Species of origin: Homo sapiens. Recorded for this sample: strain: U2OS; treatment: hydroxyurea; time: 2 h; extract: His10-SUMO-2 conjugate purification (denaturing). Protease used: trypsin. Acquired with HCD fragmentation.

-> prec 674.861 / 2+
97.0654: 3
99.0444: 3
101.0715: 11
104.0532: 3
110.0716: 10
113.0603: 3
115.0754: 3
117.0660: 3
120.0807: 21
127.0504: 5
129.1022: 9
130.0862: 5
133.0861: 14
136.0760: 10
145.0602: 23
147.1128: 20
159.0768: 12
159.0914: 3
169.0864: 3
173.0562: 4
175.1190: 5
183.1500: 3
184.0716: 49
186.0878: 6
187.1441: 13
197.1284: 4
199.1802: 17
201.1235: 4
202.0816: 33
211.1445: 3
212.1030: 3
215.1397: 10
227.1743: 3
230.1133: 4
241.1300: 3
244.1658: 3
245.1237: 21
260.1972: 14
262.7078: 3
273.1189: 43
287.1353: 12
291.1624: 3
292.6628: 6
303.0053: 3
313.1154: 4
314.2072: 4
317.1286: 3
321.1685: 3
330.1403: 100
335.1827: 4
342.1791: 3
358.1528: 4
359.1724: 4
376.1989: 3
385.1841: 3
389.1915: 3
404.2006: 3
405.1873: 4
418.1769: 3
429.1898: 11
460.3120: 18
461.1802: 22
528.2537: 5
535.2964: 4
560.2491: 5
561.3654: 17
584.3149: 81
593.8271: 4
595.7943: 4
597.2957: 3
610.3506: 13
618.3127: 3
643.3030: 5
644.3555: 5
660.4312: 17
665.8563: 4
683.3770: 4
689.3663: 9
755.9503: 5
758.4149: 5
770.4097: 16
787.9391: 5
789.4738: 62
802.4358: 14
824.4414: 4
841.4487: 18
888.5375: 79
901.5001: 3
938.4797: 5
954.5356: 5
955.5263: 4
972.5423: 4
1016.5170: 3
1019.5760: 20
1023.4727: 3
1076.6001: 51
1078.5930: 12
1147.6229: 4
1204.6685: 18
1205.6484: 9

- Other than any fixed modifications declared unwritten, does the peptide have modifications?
  Yes; carbamylation on the N-terminus.

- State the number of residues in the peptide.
  13 residues.

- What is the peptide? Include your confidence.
  (carb)-TGAGMVEVTSLLK (confidence 99%)

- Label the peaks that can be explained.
  104.0532 (imm(M)), 117.0660 (a1), 129.1022 (y1-H2O), 130.0862 (y1-NH3), 145.0602 (b1), 147.1128 (y1), 184.0716 (b2-H2O), 186.0878 (int(GAG)), 199.1802 (int(LL-CO)), 201.1235 (int(VT)), 202.0816 (b2), 227.1743 (int(LL)), 245.1237 (a3), 260.1972 (y2), 273.1189 (b3), 314.2072 (int(SLL)), 317.1286 (int(GAGM)), 330.1403 (b4), 359.1724 (int(AGMV)), 460.3120 (y4), 461.1802 (b5), 560.2491 (b6), 561.3654 (y5), 593.8271 (y12-H2O++), 660.4312 (y6), 665.8563 (p-H2O++), 789.4738 (y7), 888.5375 (y8), 1019.5760 (y9), 1076.6001 (y10), 1204.6685 (y12)

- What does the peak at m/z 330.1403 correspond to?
  You are looking at b4 at m/z 330.1403, which corresponds to the first 4 residues (TGAG), charge 1+.

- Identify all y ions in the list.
  y1, y2, y4, y5, y6, y7, y8, y9, y10 and y12.